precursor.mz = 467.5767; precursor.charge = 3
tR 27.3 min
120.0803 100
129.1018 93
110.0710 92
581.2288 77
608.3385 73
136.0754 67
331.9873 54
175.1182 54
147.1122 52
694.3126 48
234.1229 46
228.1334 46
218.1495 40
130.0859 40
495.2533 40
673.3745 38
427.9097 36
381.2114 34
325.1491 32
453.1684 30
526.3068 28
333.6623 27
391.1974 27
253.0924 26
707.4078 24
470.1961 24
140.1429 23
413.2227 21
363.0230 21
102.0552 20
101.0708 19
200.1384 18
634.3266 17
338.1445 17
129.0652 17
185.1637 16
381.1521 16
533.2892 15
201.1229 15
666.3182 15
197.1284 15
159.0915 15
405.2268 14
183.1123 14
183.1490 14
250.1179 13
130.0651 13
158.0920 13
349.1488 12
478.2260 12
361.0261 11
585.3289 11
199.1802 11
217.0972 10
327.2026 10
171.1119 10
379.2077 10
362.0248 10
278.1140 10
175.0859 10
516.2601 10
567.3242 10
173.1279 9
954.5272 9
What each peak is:
147.1122  y1 +K
218.1495  y2 +A
381.2114  y3 +Y
495.2533  y4 +N
608.3385  y5 +L
707.4078  y6 +V
338.1445  b3 +AEH
453.1684  b4 +D
581.2288  b5 +Q
694.3126  b6 +L
129.1018  y1-H2O
130.0859  y1-NH3
200.1384  y2-H2O
201.1229  y2-NH3
478.2260  y4-NH3
666.3182  a6
327.2026  VLN internal
349.1488  NYA internal
381.1521  HDQ internal
391.1974  LNY internal
101.0708  imm Q
102.0552  imm E
110.0710  imm H
136.0754  imm Y
Candidate: AEHDQLVLNYAK (99%)
Modified residues: none
Monoisotopic mass: 1399.7096 Da
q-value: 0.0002
Protein's organism: Canis lupus
Precursor neutral mass: 1399.708 Da
Stretches of unproven order: A1-H3

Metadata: The sample is from Canis lupus familiaris. Sample conditions: strain: MDCK; material: cells; genotype: FLAG-tagged ASK1 stable expression with tetracycline-inducible Scrib shRNA; extract: biotin switch, anti-FLAG immunoprecipitation of ASK1, trypsin digest. Digestion enzyme: trypsin. Tandem mass spectra were obtained on Q Exactive.